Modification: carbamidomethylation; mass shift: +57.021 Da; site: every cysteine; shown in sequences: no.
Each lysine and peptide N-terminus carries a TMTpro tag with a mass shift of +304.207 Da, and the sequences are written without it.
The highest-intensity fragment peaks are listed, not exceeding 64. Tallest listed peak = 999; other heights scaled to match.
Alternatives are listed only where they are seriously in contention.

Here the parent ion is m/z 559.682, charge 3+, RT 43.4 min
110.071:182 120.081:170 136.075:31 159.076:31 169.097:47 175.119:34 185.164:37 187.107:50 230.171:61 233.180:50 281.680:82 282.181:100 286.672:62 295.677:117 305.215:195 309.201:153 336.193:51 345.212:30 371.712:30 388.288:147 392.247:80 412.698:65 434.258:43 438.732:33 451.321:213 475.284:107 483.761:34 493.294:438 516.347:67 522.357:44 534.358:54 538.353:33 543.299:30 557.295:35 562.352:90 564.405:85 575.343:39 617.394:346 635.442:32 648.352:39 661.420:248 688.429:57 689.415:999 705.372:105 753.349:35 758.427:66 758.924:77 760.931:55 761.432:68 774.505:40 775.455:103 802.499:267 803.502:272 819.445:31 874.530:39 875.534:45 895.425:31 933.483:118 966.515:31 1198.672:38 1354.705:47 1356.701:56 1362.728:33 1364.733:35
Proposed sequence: REVLNNPVK, medium, 70%
Neutral mass: 1676.024 Da
Fragment ions:
| m/z | ion |
|---|---|
| 451.321 | y1 |
| 295.677 | b2++ |
| 689.415 | b3 |
| 345.212 | b3++ |
| 802.499 | b4 |
| 1198.672 | y8-H2O |
| 286.672 | b2-H2O++ |
| 562.352 | a2 |
| 661.420 | a3 |
| 774.505 | a4 |
| 803.502 | b4 M+1 |

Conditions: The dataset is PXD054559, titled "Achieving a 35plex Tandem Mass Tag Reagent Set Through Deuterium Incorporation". Taxon: Homo sapiens. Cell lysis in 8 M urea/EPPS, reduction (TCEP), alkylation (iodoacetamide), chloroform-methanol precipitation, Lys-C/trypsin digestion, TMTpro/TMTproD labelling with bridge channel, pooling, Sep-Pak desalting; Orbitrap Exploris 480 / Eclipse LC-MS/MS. Sample details: material: cells. Proteolysis was carried out with trypsin. Fragmented using HCD.